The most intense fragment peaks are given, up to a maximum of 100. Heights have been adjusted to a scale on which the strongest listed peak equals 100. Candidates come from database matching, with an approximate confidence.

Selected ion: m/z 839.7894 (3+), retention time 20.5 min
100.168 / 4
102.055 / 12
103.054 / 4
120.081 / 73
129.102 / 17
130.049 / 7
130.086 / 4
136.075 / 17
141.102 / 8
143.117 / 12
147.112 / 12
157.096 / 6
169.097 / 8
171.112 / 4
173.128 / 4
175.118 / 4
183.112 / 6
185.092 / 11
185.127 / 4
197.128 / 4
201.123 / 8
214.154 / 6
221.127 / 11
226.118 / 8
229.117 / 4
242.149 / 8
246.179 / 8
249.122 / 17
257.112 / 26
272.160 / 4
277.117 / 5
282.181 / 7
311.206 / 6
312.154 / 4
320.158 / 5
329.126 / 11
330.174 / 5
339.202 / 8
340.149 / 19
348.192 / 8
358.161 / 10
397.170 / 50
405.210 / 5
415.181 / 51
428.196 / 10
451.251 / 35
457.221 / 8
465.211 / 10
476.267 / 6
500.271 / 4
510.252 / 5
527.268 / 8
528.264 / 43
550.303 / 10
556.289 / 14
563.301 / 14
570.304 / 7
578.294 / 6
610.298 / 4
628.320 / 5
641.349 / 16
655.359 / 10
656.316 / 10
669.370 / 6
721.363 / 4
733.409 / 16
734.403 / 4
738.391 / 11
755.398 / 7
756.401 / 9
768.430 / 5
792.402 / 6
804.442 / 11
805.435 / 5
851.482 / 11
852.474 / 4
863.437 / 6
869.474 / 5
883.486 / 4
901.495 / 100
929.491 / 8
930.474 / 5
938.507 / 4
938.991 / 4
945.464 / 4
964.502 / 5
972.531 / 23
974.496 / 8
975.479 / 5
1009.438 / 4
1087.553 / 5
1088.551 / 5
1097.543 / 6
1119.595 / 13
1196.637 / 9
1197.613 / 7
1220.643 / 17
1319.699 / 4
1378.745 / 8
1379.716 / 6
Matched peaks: y1 +K = 147.112, y2 +V = 246.179, y4 +TE = 476.267, y5 +S = 563.301, y7 +GL = 733.409, y8 +A = 804.442, y9 +P = 901.495, y9++ = 451.251, y10 +A = 972.531, y11 +F = 1119.595, y12 +T = 1220.643, y13 +V = 1319.699, b2 +VE = 229.117, b5 +TGI = 500.271, y1-H2O = 129.102, y1-NH3 = 130.086, y9-H2O = 883.486, b3-H2O = 312.154, a2 = 201.123, internal PAG = 226.118, internal AGL = 242.149, internal TGI = 272.160, internal TFA = 320.158, internal PAGL = 339.202, internal VTF = 348.192, E immonium = 102.055, F immonium = 120.081
Top hit: VETGIIK[Carbamidomethyl]PGM[Oxidation]VVTFAPAGLSTEVK, possible, 40%

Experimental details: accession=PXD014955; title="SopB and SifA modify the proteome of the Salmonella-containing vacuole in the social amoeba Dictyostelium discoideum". Species in the dataset: Dictyostelium discoideum and Salmonella enterica subsp. enterica serovar Typhimurium str. 14028S. The peptides result from digestion with trypsin. Measured on Q Exactive (HCD).